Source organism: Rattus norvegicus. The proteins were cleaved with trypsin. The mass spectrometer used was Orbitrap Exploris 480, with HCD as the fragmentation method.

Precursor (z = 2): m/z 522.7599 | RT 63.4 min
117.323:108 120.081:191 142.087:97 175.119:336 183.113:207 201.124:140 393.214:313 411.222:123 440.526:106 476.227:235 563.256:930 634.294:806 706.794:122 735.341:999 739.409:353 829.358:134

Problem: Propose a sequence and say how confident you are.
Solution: [-17.0265]-QVVTASWDR (very high, 99%)

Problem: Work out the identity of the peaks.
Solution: y1 175.119, y3 476.227, y4 563.256, y5 634.294, y6 735.341, b4 411.222, b4-H2O 393.214, a2 183.113, internal-VT 201.124

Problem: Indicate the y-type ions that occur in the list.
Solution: y1, y3, y4, y5 and y6.

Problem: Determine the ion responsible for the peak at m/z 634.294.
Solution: Peak m/z 634.294 -> y5: the last 5 residues (ASWDR), charge 1+.